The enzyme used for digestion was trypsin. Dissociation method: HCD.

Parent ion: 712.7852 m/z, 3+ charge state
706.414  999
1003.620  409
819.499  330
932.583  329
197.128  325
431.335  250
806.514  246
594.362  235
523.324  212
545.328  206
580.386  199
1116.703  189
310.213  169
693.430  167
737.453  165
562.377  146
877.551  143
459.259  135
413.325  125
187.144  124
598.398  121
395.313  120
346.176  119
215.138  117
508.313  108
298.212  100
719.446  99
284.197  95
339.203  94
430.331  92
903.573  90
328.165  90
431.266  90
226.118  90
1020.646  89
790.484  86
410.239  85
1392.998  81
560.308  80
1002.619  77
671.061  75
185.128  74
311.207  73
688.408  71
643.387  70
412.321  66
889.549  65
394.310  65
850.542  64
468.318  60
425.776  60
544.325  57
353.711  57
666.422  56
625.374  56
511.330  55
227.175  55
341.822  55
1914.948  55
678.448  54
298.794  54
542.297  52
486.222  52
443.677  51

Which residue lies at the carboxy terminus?
It is lysine (K).

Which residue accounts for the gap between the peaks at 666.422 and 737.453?
For a gap of 71.031, the match is alanine (A), with residue mass 71.037.

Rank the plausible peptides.
  ITLPGAIALAVIAILPTFLTK, very strong, 99%

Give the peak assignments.
185.128 int. AI, 187.144 a2, 197.128 b2-H2O, 215.138 b2, 226.118 int. PGA, 227.175 int. IL, 284.197 int. LAV, 298.212 int. IAL, 310.213 b3-H2O, 328.165 int. PTF-H2O, 339.203 int. LPGA, 346.176 int. PTF, 353.711 y6++, 410.239 int. PGAIA, 459.259 int. LPTF, 508.313 y4, 523.324 int. PGAIAL, 560.308 int. PTFLT, 666.422 b7, 688.408 y6-H2O, 706.414 y6, 719.446 b8-H2O, 737.453 b8, 819.499 y7, 850.542 b9, 903.573 b10-H2O, 932.583 y8, 1003.620 y9, 1020.646 b11, 1116.703 y10